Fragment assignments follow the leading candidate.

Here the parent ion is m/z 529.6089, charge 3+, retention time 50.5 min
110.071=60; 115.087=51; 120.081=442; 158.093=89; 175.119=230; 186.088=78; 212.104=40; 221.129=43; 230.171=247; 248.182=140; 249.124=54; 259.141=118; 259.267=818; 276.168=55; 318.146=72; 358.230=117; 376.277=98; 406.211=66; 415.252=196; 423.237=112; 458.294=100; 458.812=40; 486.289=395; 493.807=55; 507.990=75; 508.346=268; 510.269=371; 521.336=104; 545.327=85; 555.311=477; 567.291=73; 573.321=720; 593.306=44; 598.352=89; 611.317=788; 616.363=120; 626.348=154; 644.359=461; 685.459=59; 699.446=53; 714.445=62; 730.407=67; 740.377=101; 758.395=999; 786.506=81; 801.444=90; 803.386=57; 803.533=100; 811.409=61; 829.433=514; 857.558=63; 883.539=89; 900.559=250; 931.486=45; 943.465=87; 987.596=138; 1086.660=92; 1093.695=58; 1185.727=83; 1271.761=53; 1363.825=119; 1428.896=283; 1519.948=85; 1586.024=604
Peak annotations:
ion	m/z
y1+ +R	175.12
y2+ +T	276.17
y3+ +F	423.24
y4+ +S	510.27
y5+ +T	611.32
y8+ +NAF	943.47
b1+ +[TMT6plex]-Q	358.23
b2+ +G	415.25
b3+ +A	486.29
b4+ +S	573.32
b5+ +A	644.36
b6+ +N	758.40
b7+ +A	829.43
y1-NH3+	158.09
y2-NH3+	259.14
y3-NH3+	406.21
y5-H2O+	593.31
y7-H2O+	811.41
b4-H2O+	555.31
b5-H2O+	626.35
a3+	458.29
a4+	545.33
a5+	616.36
a6+	730.41
a7+	801.44
internal-AN	186.09
internal-FT-CO	221.13
internal-FT	249.12
immonium F	120.08
cleaved tag	230.17
Peptide call: [TMT6plex]-QGASANAFTSFTR (99%)
Mods: a TMT 6/10/11-plex tag on the N-terminus
Precursor mass error: -0.2 ppm
Cleavages seen: 12 of 12
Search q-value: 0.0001
Measured neutral mass: 1585.805 Da
Order not shown by the fragments: none

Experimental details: Biological source: Bacillus subtilis PY79. Experimental condition: strain: PY79; material: mature spores; extract: high pH reversed-phase peptide fraction; fraction: 6. Peptides were produced with trypsin as the protease. Instrument for these spectra: Orbitrap Fusion.